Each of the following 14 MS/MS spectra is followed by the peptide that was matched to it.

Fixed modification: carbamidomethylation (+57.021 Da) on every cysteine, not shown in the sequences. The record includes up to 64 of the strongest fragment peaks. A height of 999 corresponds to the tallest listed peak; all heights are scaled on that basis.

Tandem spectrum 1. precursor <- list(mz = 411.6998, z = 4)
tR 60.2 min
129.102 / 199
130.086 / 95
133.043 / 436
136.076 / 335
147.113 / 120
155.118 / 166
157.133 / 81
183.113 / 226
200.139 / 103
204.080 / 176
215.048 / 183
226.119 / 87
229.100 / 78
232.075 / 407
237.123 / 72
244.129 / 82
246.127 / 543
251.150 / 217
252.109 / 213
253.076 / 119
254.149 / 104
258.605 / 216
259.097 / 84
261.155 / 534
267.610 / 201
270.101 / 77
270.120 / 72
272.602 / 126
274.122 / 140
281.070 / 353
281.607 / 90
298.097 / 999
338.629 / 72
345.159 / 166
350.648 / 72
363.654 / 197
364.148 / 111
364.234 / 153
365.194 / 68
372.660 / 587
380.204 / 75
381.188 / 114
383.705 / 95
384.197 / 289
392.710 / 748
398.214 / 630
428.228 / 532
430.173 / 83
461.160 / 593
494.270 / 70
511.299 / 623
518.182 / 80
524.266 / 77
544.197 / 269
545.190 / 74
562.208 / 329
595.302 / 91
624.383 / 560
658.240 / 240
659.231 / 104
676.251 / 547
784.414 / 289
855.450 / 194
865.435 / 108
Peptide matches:
- CHYTNIACLLHNK, confident
Chemical formula: C70H110N22O20S2; Theoretical neutral mass: 1642.7708 Da; Order taken from the database: C1-H2
Annotated peaks:
129.102,y1-H2O+
130.086,y1-NH3+
133.043,a1+
136.076,immonium Y
147.113,y1+
204.080,int AC-CO
232.075,int AC
244.129,y2-NH3+
246.127,int CL-CO
251.150,int LH
252.109,int HN
261.155,y2+
270.101,a2+
272.602,b4-H2O++
274.122,int CL
281.607,b4++
298.097,b2+
338.629,b5++
345.159,int IAC
364.234,int LLH
365.194,int LHN
380.204,y3-H2O+
381.188,y3-NH3+
384.197,y6-NH3++
392.710,y6++
398.214,y3+
428.228,y7++
461.160,b3+
494.270,y4-NH3+
511.299,y4+
524.266,int CLLH
544.197,b4-H2O+
562.208,b4+
624.383,y5+
658.240,b5-H2O+
676.251,b5+
784.414,y6+
855.450,y7+

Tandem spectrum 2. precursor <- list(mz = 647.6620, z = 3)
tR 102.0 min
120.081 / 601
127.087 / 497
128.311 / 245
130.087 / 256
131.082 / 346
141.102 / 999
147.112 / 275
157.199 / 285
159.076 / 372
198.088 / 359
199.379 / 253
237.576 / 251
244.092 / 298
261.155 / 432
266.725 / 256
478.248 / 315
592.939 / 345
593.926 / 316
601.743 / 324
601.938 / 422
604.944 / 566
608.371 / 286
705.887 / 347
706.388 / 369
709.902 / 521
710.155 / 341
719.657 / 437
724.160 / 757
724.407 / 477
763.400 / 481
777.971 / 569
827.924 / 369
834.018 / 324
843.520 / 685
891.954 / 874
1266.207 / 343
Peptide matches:
- GTGAEDTLERSFGVFLGGK, fairly confident
Chemical formula: C85H133N23O29; Theoretical neutral mass: 1939.9640 Da; Order taken from the database: G1-T2, G3-A4, T7-L16
Annotated peaks:
120.081,immonium F
130.087,y1-NH3+
131.082,y3++
147.112,y1+
159.076,b2+
198.088,b3-H2O+
261.155,y3+
705.887,y13++
706.388,y13++ 13C
763.400,y14++
827.924,y15++
891.954,y17++

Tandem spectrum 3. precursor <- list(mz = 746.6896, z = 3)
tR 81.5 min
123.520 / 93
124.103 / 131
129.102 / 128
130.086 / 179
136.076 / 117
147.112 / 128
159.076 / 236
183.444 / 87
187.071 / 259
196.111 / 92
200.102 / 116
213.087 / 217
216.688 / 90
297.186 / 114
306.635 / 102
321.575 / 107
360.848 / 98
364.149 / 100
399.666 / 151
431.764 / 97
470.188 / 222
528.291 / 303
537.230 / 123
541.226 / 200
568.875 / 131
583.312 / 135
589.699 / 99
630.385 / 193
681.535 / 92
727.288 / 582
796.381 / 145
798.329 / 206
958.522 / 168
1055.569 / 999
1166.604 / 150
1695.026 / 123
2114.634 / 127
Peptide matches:
- DAPDAADAADAAQPDNVEQLIK, fairly confident
Chemical formula: C93H148N26O38; Theoretical neutral mass: 2237.0448 Da; Order taken from the database: D1-A2, P3-A5, D7-A8, D10-Q13, D15-V17, E18-I21
Annotated peaks:
129.102,y1-H2O+
130.086,y1-NH3+
147.112,y1+
159.076,a2+
187.071,b2+
200.102,int AQ
213.087,int PD
470.188,b5+
528.291,y9++
541.226,b6+
583.312,y10-H2O++
630.385,y5+
727.288,b8+
798.329,b9+
958.522,y8+
1055.569,y9+
1166.604,y10-NH3+

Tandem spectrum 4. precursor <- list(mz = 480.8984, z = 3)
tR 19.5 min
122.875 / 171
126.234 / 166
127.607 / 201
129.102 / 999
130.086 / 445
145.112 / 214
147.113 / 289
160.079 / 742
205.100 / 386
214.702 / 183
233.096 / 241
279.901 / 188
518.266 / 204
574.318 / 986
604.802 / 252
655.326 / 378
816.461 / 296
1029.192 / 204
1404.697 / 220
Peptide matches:
- MTSSSMNKPGATTK, fairly confident
Chemical formula: C57H101N17O22S2; Theoretical neutral mass: 1439.6748 Da; Order taken from the database: S3-M6, N7-K8, P9-T13
Annotated peaks:
129.102,y1-H2O+
130.086,y1-NH3+
147.113,y1+
205.100,a2+
233.096,b2+
574.318,y6+
604.802,y12++
655.326,y13++
816.461,y8+

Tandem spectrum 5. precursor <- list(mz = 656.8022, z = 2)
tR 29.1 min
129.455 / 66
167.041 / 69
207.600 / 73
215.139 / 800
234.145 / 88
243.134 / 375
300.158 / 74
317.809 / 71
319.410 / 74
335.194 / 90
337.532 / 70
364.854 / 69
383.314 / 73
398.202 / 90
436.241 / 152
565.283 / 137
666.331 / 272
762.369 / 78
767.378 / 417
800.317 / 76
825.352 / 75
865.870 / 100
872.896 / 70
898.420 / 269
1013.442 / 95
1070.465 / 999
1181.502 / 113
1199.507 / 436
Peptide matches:
- IEGDMTTETTSK, confident
Chemical formula: C52H89N13O24S; Theoretical neutral mass: 1311.5864 Da; Order taken from the database: S11-K12
Annotated peaks:
215.139,a2+
234.145,y2+
243.134,b2+
300.158,b3+
335.194,y3+
436.241,y4+
565.283,y5+
666.331,y6+
767.378,y7+
898.420,y8+
1013.442,y9+
1070.465,y10+
1181.502,y11-H2O+
1199.507,y11+

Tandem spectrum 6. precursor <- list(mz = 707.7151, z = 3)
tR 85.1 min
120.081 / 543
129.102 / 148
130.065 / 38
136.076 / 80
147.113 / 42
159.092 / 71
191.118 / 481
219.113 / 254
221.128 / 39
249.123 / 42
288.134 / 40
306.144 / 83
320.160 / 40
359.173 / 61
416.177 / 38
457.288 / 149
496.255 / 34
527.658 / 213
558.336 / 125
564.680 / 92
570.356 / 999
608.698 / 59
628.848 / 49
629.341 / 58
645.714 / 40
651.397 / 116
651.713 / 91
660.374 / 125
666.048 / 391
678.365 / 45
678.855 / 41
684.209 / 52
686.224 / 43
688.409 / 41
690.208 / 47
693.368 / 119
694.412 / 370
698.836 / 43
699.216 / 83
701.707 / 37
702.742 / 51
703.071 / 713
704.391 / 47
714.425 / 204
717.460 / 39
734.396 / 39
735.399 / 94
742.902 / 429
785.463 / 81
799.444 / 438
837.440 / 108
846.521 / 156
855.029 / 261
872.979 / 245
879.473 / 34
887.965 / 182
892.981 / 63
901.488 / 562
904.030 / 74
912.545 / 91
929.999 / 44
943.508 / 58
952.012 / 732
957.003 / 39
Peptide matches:
- AFTGFIVEREWAGVTPGRK, confident
Chemical formula: C98H149N27O26; Theoretical neutral mass: 2120.1167 Da; Order taken from the database: A1-F2, R9-W11, G13-V14, P16-R18
Annotated peaks:
120.081,immonium F
129.102,y1-H2O+
147.113,y1+
159.092,immonium W
191.118,a2+
219.113,b2+
221.128,int FT-CO
249.123,int FT
288.134,int FTG-H2O
306.144,int FTG
320.160,b3+
359.173,b4-H2O+
457.288,y4+
558.336,y5+
628.848,y11++
693.368,y12++
701.707,precursor-H2O+++
714.425,y7+
742.902,y13++
785.463,y8+
799.444,y14++
872.979,y15++
892.981,y16-NH3++
901.488,y16++
943.508,y17-NH3++
952.012,y17++

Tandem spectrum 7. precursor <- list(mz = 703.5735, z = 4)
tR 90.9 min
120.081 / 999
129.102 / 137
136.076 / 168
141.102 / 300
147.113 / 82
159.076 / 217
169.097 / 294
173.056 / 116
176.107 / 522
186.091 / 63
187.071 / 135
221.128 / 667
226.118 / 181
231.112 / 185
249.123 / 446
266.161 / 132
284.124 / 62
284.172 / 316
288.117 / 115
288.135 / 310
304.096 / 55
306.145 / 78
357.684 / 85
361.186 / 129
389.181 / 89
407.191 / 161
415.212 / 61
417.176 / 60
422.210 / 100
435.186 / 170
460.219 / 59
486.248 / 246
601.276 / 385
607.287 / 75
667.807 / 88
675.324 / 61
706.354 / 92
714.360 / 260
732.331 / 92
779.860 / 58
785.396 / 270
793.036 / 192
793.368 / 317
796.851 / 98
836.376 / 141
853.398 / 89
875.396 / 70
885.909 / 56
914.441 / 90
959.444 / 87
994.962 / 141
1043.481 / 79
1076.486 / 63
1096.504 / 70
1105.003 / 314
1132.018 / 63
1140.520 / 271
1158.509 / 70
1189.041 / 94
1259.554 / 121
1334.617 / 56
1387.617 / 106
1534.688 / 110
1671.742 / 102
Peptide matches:
- FTGEPAGYAFVHFQTDEEAIDAMHK, confident
Chemical formula: C127H179N31O40S; Theoretical neutral mass: 2810.2646 Da; Order taken from the database: F1-T2, P5-A6
Annotated peaks:
120.081,immonium F
129.102,y1-H2O+
136.076,immonium Y
141.102,int PA-CO
147.113,y1+
159.076,int TG
169.097,int PA
187.071,int GE
221.128,a2+
226.118,int PAG
231.112,b2-H2O+
249.123,b2+
266.161,y2-H2O+
284.124,int GEP
284.172,y2+
288.117,int TGE
288.135,b3-H2O+
306.145,b3+
357.684,y6++
389.181,int PAGY
407.191,a4+
415.212,y3+
417.176,b4-H2O+
435.186,b4+
460.219,int PAGYA
486.248,y4+
601.276,y5+
607.287,int PAGYAF
714.360,y6+
785.396,y7+
793.036,y21+++
793.368,y21+++ 13C
836.376,y14++
885.909,y15++
914.441,y8+
959.444,y16++
994.962,y17++
1043.481,y9+
1076.486,y18++
1105.003,y19++
1132.018,y20-NH3++
1158.509,y10+
1189.041,y21++
1259.554,y11+
1387.617,y12+
1534.688,y13+
1671.742,y14+

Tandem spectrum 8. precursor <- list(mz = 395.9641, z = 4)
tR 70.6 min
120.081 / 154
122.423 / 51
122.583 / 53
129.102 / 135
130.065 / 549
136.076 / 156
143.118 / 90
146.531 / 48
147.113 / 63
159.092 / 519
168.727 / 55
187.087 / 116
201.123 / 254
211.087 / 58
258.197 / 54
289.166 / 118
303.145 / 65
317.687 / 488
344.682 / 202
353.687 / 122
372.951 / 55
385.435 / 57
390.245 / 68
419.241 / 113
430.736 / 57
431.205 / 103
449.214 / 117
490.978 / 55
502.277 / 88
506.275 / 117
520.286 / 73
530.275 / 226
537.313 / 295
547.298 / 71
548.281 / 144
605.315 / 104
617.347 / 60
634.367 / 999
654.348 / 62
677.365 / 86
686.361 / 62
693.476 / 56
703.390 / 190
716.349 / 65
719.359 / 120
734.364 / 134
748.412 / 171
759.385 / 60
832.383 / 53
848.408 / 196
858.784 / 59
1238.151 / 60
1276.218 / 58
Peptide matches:
- VEYRVWNPFRSK, confident
Chemical formula: C74H109N21O18; Theoretical neutral mass: 1579.8259 Da; Order taken from the database: V1-R4, V5-W6, R10-S11
Annotated peaks:
120.081,immonium F
129.102,y1-H2O+
136.076,immonium Y
147.113,y1+
159.092,immonium W
201.123,a2+
317.687,y5++
390.245,y3+
419.241,int YRV
431.205,int EYR-H2O
449.214,int EYR
520.286,y4-NH3+
530.275,b4-H2O+
537.313,y4+
548.281,b4+
605.315,int YRVW
617.347,y5-NH3+
634.367,y5+
748.412,y6+

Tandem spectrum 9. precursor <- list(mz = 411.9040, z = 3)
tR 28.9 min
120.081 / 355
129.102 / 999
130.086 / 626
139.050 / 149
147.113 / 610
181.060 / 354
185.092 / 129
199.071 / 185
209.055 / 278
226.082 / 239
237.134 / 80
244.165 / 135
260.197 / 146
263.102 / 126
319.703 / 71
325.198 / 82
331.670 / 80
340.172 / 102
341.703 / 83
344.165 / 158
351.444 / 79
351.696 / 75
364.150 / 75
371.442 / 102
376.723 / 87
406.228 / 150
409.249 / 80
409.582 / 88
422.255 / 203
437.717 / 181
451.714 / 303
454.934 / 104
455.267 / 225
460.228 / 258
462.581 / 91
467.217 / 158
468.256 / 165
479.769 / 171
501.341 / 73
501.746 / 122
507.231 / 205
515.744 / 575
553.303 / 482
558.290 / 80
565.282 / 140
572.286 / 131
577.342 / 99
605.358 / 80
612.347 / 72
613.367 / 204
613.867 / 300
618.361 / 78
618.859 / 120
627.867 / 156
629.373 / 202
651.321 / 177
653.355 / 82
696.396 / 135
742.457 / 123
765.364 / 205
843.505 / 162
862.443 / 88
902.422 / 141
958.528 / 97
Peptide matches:
- KFDTLTRQPK, confident
Chemical formula: C55H92N16O16; Theoretical neutral mass: 1232.6877 Da; Order taken from the database: T6-Q8
Annotated peaks:
120.081,immonium F
129.102,y1-H2O+
130.086,y1-NH3+
147.113,y1+
244.165,y2+
364.150,int FDT
406.228,precursor-NH3+++
422.255,y7++
479.769,y8++
553.303,y9++
612.347,y5-NH3+
629.373,y5+
742.457,y6+
843.505,y7+
958.528,y8+

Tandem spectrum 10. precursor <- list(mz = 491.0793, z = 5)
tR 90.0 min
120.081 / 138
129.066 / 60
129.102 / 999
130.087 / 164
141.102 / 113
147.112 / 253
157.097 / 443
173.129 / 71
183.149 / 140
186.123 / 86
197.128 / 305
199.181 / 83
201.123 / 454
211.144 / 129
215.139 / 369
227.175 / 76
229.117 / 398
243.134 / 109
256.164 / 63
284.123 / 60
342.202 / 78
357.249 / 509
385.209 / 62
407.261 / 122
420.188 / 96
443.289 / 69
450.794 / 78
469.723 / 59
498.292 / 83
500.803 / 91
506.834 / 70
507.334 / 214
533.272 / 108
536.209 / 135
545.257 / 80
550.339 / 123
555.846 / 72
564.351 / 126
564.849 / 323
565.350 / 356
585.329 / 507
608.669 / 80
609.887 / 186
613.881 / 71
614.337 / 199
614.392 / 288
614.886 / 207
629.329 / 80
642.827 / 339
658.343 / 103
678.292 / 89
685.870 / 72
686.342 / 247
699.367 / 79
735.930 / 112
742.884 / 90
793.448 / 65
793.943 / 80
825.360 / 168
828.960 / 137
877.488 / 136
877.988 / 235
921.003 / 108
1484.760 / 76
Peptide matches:
- GVVEILSPADHDIRTLQHIPLK, confident
Chemical formula: C110H183N31O32; Theoretical neutral mass: 2450.3645 Da; Order taken from the database: G1-V2, H11-D12, I13-I19, P20-L21
Annotated peaks:
129.102,a2+
130.087,y1-NH3+
147.112,y1+
157.097,b2+
256.164,b3+
284.123,int PAD
342.202,int VEI
357.249,y3+
385.209,b4+
498.292,b5+
536.209,int PADHD
585.329,y15+++
609.887,y10++
614.337,y16+++
735.930,y12++
793.448,y13++
793.943,y13++ 13C
828.960,y14++
877.488,y15++
877.988,y15++ 13C
921.003,y16++

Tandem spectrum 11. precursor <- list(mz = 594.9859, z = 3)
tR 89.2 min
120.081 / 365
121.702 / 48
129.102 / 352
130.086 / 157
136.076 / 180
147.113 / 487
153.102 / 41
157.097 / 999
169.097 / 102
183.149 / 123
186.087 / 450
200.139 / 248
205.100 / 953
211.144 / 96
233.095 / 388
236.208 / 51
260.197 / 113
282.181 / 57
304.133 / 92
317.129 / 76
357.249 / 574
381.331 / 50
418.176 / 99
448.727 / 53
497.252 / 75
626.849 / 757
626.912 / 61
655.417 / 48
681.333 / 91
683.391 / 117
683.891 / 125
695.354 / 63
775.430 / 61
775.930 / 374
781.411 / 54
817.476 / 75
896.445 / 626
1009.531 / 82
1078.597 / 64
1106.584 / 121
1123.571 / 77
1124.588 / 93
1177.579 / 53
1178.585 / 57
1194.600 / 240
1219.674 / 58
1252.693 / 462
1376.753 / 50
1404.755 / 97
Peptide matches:
- TMANIPALVRDEDPLK, fairly confident
Chemical formula: C77H131N21O25S; Theoretical neutral mass: 1781.9346 Da; Order taken from the database: T1-M2, P6-D13
Annotated peaks:
129.102,y1-H2O+
130.086,y1-NH3+
147.113,y1+
169.097,int PA
183.149,int IP-CO
186.087,int AN
205.100,a2+
211.144,int IP
233.095,b2+
260.197,y2+
282.181,int IPA
304.133,b3+
317.129,int MAN
357.249,y3+
418.176,b4+
626.849,y11++
681.333,b7-H2O+
683.391,y12++
683.891,y12++ 13C
775.930,y14++
1252.693,y11+

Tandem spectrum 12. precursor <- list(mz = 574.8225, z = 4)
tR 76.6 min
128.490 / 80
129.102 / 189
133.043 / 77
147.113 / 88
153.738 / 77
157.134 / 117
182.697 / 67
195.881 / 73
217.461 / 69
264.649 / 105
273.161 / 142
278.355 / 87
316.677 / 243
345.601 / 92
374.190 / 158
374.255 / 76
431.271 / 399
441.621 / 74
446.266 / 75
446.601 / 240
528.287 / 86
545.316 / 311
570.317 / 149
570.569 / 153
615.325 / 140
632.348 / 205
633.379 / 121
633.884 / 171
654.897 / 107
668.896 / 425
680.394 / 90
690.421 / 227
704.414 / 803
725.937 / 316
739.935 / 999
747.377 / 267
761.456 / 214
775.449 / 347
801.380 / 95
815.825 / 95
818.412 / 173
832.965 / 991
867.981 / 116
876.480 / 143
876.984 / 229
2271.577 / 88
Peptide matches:
- LWRLLAERLNAAAADSNGARK, confident
Chemical formula: C99H166N34O29; Theoretical neutral mass: 2295.2560 Da; Order taken from the database: L1-N10, A19-R20
Annotated peaks:
129.102,y1-H2O+
147.113,y1+
264.649,y5-NH3++
273.161,y5++
316.677,y6++
374.190,y7++
374.255,y3+
431.271,y4+
446.266,b11+++
528.287,y5-NH3+
545.316,y5+
570.317,precursor-H2O++++
570.569,precursor-NH3++++
615.325,y6-NH3+
632.348,y6+
633.379,b10++
633.884,b10++ 13C
668.896,b11++
704.414,b12++
739.935,b13++
747.377,y7+
775.449,b14++
801.380,y8-NH3+
818.412,y8+
832.965,b15++
876.480,b16++
876.984,b16++ 13C

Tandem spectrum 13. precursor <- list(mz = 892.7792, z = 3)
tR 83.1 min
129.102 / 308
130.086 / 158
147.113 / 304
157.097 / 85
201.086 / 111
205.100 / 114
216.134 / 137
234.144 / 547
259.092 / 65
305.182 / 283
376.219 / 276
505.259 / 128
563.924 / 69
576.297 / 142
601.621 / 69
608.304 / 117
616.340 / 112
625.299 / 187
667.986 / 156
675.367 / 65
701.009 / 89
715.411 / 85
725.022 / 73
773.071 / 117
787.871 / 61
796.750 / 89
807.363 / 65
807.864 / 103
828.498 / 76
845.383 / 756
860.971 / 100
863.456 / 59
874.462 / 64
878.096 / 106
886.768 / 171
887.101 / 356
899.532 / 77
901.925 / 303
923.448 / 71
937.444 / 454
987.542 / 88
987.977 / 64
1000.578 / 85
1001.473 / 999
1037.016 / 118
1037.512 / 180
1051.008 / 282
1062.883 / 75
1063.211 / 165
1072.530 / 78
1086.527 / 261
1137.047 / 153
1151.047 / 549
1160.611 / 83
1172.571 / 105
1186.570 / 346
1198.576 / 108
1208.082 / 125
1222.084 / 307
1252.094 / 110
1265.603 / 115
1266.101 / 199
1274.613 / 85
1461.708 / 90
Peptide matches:
- TMGGGGRSRQVQPMMDLAQVAEAASK, fairly confident
Chemical formula: C108H186N36O37S3; Theoretical neutral mass: 2675.2942 Da; Order taken from the database: T1-Q12, P13-M15
Annotated peaks:
129.102,y1-H2O+
130.086,y1-NH3+
147.113,y1+
201.086,int AE
205.100,a2+
216.134,y2-H2O+
234.144,y2+
305.182,y3+
376.219,y4+
505.259,y5+
576.297,y6+
608.304,b12++
675.367,y7+
787.871,b15++
845.383,b16++
874.462,y9+
886.768,precursor-H2O+++
887.101,precursor-NH3+++
901.925,b17++
937.444,b18++
987.542,y10+
1001.473,b19++
1051.008,b20++
1086.527,b21++
1151.047,b22++
1186.570,b23++
1198.576,b12-NH3+
1222.084,b24++
1265.603,b25++
1266.101,b25++ 13C
1461.708,y14+

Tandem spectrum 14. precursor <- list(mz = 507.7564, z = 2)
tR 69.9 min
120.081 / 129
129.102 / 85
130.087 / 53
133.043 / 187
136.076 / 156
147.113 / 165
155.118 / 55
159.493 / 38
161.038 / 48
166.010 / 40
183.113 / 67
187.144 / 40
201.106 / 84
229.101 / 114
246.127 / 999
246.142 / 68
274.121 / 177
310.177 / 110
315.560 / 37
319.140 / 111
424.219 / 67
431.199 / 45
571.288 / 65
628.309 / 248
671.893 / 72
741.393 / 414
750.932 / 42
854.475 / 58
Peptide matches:
- CLIGFNYK, confident
Chemical formula: C47H71N11O12S; Theoretical neutral mass: 1013.5004 Da; Order taken from the database: none
Annotated peaks:
120.081,immonium F
129.102,y1-H2O+
130.087,y1-NH3+
133.043,a1+
136.076,immonium Y
147.113,y1+
246.127,a2+
274.121,b2+
310.177,y2+
319.140,int GFN
424.219,y3+
571.288,y4+
628.309,y5+
741.393,y6+
854.475,y7+

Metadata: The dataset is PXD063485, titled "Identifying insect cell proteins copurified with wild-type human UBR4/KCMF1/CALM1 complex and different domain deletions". Sample organism: Trichoplusia ni. Sample details: strain: High Five cells; material: purified recombinant human UBR4/KCMF1/CALM1 complex with copurified insect proteins; extract: HisTrap affinity and size-exclusion purification. Digestion: trypsin. Recorded with HCD fragmentation (instrument: Orbitrap Exploris 480).